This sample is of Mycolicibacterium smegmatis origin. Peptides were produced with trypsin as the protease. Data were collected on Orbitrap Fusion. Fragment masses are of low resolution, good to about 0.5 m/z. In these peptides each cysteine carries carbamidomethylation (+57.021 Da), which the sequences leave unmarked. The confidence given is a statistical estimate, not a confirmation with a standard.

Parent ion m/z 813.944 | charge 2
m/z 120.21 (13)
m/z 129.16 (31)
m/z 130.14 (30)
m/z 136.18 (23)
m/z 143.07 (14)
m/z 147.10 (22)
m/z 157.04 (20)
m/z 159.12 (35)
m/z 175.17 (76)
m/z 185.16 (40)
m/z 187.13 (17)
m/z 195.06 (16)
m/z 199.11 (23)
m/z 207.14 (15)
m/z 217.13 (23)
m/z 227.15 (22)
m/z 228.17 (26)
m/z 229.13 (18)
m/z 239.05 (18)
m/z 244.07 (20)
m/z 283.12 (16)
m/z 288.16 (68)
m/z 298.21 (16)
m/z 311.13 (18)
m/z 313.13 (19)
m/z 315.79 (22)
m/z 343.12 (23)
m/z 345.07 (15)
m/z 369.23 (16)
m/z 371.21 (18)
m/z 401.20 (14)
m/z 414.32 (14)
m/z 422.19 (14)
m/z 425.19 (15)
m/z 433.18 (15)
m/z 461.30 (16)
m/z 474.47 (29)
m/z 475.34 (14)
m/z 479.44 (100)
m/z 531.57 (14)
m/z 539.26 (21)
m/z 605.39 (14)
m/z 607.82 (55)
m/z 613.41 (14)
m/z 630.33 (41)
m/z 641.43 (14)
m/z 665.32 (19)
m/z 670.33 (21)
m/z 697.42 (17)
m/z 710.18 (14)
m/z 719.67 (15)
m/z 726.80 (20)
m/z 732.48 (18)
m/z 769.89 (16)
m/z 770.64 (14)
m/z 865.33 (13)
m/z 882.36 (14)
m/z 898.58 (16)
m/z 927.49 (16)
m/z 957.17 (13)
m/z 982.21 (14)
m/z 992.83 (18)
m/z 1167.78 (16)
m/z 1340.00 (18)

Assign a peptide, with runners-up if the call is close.
LLADAADLVDRGELR (prob. 0.99)

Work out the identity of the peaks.
m/z 175.17: y1 +R
m/z 288.16: y2 +L
m/z 630.33: y5 +RGE
m/z 479.44: y8 2+ +LVD
m/z 607.82: y11 2+ +AAD
m/z 665.32: y12 2+ +D
m/z 227.15: b2 +LL
m/z 298.21: b3 +A
m/z 670.33: b7
m/z 882.36: b9 +LV
m/z 157.04: y1-H2O
m/z 199.11: a2

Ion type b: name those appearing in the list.
b2, b3, b7 and b9.

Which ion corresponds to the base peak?
m/z 479.44 is y8 2+: the last 8 residues (LVDRGELR), charge 2+.